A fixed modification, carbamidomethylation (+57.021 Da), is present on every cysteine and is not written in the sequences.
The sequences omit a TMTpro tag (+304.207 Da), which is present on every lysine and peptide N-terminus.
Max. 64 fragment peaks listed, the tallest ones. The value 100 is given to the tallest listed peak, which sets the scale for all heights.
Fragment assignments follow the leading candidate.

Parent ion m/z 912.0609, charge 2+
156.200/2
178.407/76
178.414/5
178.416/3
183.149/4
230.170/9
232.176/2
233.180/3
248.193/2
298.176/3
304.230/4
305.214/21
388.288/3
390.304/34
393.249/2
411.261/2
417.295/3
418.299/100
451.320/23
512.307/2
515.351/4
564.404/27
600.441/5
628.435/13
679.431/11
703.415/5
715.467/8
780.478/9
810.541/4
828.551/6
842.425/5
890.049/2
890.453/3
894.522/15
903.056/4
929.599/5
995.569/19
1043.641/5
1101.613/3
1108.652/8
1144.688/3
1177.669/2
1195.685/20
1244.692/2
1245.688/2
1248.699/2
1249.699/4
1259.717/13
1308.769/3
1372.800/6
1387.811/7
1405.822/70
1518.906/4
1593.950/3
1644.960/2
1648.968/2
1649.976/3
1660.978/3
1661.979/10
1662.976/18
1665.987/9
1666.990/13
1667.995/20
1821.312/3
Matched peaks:
| m/z | ion |
|---|---|
| 298.176 | internal PIS |
| 305.214 | whole tag |
| 390.304 | a1 |
| 411.261 | internal PISL |
| 418.299 | b1 |
| 451.320 | y1 |
| 512.307 | internal PISLT |
| 515.351 | b2 |
| 564.404 | y2 |
| 600.441 | a3 |
| 628.435 | b3 |
| 679.431 | y3 |
| 703.415 | y10^2+ |
| 715.467 | b4 |
| 780.478 | y4 |
| 810.541 | b5-18 |
| 828.551 | b5 |
| 894.522 | y5 |
| 903.056 | precursor-18^2+ |
| 929.599 | b6 |
| 995.569 | y6 |
| 1043.641 | b7 |
| 1108.652 | y7 |
| 1144.688 | b8 |
| 1177.669 | y8-18 |
| 1195.685 | y8 |
| 1259.717 | b9 |
| 1308.769 | y9 |
| 1372.800 | b10 |
| 1387.811 | y10-18 |
| 1405.822 | y10 |
Interpretation: LPISLTNTDLK, almost certain, 99%
Mods: only the fixed ones; Calculated monoisotopic mass: 1822.1061 Da; Precursor error: +0.6 ppm; Protein match: Mediator of RNA polymerase II transcription subunit 16 (MED16, Q9Y2X0); Residues: 359-369; Species: Homo sapiens

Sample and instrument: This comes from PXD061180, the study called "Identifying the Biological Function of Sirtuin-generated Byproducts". Organism of origin: Homo sapiens. Proteolysis was carried out with trypsin. Setup: Orbitrap Fusion Lumos, HCD.